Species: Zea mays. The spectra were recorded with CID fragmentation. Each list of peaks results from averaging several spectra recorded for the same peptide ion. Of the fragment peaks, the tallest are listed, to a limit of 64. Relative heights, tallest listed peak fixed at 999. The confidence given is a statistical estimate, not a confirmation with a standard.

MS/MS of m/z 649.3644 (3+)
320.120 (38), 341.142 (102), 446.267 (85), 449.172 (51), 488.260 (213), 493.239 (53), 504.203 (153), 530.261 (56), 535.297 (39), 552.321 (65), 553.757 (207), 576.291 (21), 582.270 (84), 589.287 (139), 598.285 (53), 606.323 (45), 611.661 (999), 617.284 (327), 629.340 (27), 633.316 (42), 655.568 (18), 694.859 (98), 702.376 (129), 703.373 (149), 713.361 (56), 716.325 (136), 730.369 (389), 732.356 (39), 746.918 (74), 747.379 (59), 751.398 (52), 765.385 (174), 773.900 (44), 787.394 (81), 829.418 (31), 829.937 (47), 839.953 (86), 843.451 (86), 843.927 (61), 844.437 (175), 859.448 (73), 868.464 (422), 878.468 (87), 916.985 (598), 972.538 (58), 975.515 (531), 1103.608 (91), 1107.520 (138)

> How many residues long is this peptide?
Number of residues: 17.

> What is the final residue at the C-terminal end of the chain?
Residue: lysine (K).

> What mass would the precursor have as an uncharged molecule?
Neutral mass: 1945.071 Da; formula: (m/z − 1.00728) × 3.

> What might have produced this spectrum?
IPGGEYLLKPLGFDWIK
Certainty: 0.99
Close rivals: none in contention

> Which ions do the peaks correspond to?
y(3) +WIK at 446.267 | y(6) +GFD at 765.385 | y(7) +L at 878.468 | y(8) +P at 975.515 | y(8)++ at 488.260 | y(9) +K at 1103.608 | y(12)++ +YLL at 746.918 | y(14)++ +GE at 839.953 | y(15)++ +G at 868.464 | y(16)++ +P at 916.985 | y(16)+++ at 611.661 | b(6) at 617.284 | b(7) +L at 730.369 | b(8) +L at 843.451 | b(15)++ at 843.927 | y(6)-H2O at 747.379 | y(15)-H2O++ at 859.448 | a(6) at 589.287 | a(7) at 702.376 | internal GFD at 320.120 | internal PGGE at 341.142 | internal FDW at 449.172 | internal PGGEY at 504.203 | internal PLGFD at 530.261 | internal PLGFDW at 716.325